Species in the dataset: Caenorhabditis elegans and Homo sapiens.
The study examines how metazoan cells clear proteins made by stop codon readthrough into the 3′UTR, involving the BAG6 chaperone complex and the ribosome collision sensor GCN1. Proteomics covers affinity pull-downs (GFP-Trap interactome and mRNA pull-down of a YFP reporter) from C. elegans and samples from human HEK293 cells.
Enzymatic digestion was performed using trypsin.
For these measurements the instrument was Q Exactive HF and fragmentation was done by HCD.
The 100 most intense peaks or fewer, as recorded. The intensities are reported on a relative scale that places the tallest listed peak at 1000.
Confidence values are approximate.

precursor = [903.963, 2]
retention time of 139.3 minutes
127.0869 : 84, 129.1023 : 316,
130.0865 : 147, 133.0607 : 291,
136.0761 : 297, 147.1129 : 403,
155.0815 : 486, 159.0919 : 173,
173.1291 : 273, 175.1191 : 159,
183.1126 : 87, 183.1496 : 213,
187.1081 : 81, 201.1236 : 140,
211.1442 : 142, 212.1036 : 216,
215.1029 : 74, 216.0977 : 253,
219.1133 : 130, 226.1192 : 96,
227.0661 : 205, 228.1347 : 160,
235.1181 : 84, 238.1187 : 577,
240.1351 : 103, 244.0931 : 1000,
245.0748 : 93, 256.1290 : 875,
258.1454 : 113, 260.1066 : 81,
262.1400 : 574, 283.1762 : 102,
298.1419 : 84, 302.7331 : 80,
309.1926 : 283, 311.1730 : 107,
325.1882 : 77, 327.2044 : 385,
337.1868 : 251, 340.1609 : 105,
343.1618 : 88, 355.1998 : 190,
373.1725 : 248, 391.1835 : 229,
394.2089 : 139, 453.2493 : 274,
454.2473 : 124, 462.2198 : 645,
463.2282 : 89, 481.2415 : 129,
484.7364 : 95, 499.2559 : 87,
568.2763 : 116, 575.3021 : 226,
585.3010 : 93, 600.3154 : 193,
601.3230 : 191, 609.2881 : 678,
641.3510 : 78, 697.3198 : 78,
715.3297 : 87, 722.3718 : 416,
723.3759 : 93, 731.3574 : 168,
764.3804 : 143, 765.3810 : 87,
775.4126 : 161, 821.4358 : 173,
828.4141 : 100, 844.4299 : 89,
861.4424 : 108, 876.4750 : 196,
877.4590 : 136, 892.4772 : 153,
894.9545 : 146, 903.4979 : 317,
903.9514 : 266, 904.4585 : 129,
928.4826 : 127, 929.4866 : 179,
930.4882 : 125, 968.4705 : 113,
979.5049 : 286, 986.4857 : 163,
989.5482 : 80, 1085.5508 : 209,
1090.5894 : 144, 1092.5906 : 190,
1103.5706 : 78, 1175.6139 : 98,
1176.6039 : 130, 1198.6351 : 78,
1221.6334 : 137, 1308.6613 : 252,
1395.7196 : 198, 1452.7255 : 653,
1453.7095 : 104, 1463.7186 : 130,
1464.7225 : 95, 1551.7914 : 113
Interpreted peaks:
| m/z | ion |
|---|---|
| 256.13 | b3 |
| 609.29 | y5 |
| 1452.73 | y14 |
| 462.22 | y4 |
| 238.12 | b3-H2O |
| 262.14 | y2 |
| 155.08 | b2 |
| 722.37 | y6 |
| 147.11 | y1 |
| 327.20 | a4 |
| 129.10 | y1-H2O |
| 979.50 | y9 |
| 173.13 | internal TV-CO |
| 1308.66 | y12 |
| 337.19 | b4-H2O |
| 373.17 | y3-H2O |
| 391.18 | y3 |
| 1085.55 | b12 |
| 227.07 | internal ED-H2O |
| 1395.72 | y13 |
| 1092.59 | y10 |
| 355.20 | b4 |
| 821.44 | y7 |
| 986.49 | b11 |
| 228.13 | a3 |
| 892.48 | y8 |
| 130.09 | y1-NH3 |
| 894.95 | precursor-H2O²⁺ |
| 201.12 | internal TV |
| 394.21 | b5-H2O |
| 1221.63 | y11 |
| 219.11 | internal FA |
| 481.24 | b6-H2O |
| 568.28 | b7-H2O |
| 1551.79 | y15 |
| 258.15 | internal GTV |
| 968.47 | b11-H2O |
| 240.14 | internal GTV-H2O |
| 828.41 | b9 |
| 245.07 | internal ED |
| 723.38 | y6 13C |
| 715.33 | b8 |
| 183.11 | internal TV-H2O |
| 499.26 | b6 |
| 127.09 | a2 |
| 697.32 | b8-H2O |
| 1198.64 | b13 |
Candidate: PGTVGSSELSAVIFAEDK
P(correct): 99%
PTMs: none; Chemical formula: C79H127N19O29; Explained intensity: 57%; Bonds covered: 16 of 17; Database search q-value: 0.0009; Protein match: BIG2 domain-containing protein (npp-12, P91495); Observed mass: 1805.911 Da; Order not shown by the fragments: P1-G2